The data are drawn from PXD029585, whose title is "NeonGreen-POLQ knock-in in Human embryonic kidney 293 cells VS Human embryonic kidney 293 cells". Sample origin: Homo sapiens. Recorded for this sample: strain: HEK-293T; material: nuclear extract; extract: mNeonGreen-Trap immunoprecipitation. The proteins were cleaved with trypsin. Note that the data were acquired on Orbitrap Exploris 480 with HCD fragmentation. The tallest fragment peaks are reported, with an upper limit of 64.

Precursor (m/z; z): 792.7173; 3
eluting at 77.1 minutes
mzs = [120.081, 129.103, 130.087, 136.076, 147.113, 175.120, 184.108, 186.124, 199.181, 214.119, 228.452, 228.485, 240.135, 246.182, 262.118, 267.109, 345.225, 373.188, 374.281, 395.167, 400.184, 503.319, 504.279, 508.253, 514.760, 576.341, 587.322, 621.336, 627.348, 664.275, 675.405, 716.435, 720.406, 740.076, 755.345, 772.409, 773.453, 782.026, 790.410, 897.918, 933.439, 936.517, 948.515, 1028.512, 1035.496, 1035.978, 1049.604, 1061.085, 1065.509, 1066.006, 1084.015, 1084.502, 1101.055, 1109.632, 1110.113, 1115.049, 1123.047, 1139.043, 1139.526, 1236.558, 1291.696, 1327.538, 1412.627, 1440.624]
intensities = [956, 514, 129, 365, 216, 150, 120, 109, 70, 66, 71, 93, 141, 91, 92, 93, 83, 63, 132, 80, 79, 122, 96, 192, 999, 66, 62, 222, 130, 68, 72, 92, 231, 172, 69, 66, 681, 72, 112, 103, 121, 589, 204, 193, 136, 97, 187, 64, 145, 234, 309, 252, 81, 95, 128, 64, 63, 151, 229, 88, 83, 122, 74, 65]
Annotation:
147.113 → y1 +K
246.182 → y2 +V
374.281 → y3 +K
503.319 → y4 +E
716.435 → y6 +NV
773.453 → y7 +G
936.517 → y8 +Y
1049.604 → y9 +L
1115.049 → y19++
1327.538 → b11
664.275 → b11++
1440.624 → b12 +L
129.103 → y1-H2O
130.087 → y1-NH3
1412.627 → a12
400.184 → int GNVE
508.253 → int FNVF
120.081 → imm F
136.076 → imm Y
Plausible peptides:
1) M[Oxidation]NCD[Dehydrated]RVFNVFCLYGNVEKVK (prob. 0.35)
2) none of these (prob. 0.65)
Neutral mass: 2375.130 Da